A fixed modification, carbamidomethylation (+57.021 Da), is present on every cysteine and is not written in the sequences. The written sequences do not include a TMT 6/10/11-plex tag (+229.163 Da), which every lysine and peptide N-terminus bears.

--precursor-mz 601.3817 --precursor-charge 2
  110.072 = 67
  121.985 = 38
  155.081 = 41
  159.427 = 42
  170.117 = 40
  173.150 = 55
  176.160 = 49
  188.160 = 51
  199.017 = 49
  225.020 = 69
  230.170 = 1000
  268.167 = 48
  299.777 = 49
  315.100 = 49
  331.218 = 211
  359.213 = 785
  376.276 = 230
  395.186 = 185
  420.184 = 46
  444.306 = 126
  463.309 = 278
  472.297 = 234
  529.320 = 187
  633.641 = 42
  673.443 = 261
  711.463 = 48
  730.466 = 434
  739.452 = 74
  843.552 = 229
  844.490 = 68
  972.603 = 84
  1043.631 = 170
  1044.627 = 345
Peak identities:
y1 +K	376.276
y2 +S	463.309
y4 +PL	673.443
y5 +G	730.466
y6 +I	843.552
b1 +E	359.213
b2 +I	472.297
b3 +G	529.320
b5 +PL	739.452
a1	331.218
a2	444.306
a5	711.463
internal-GP	155.081
internal-IGP	268.167
cleaved tag	230.170
First choice: EIGPLSK
P(correct): 95%
Formula: C49[13C]8H98N10[15N]2O15; Calculated monoisotopic mass: 1200.7484 Da; Mass error: +0.4 ppm; Explained intensity: 74%; Cleavages seen: 5 of 6; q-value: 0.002; Source protein: Ephrin type-A receptor 7 (EPHA7, Q15375); Residues: 173-179; Organism: Homo sapiens; Observed mass: 1200.749 Da

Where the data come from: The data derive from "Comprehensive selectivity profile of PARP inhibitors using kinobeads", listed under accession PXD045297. Origin (species): Homo sapiens. Lysate mix (HEK293, K-562, placenta, HepG2) incubated with kinobeads and inhibitor dose series (30 uM start, 5-fold dilution); TMT labelled, no offline fractionation, Orbitrap LC-MS/MS. Recorded for this sample: material: lysate mix of HEK293, K-562, HepG2 cells and placenta; method: kinobeads pull-down, TMT labelled. The sample was digested using trypsin.